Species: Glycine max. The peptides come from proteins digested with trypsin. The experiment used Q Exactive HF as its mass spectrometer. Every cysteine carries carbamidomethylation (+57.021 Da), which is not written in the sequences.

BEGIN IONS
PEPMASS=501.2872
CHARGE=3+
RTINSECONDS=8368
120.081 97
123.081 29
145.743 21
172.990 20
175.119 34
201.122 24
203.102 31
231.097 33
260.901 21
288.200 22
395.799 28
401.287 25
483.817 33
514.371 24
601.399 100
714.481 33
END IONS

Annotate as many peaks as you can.
y(1): 175.12
y(2): 288.20
y(3): 401.29
y(4): 514.37
y(5): 601.40
y(6): 714.48
b(2): 231.10
a(2): 203.10
internal IS: 201.12

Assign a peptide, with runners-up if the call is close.
TEISEEVLSILLR (99%)

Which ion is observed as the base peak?
At m/z 601.399 the ion is y(5), which denotes the last 5 residues (SILLR), charge 1+.

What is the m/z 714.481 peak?
That's y(6) at m/z 714.481, in other words the last 6 residues (LSILLR), charge 1+.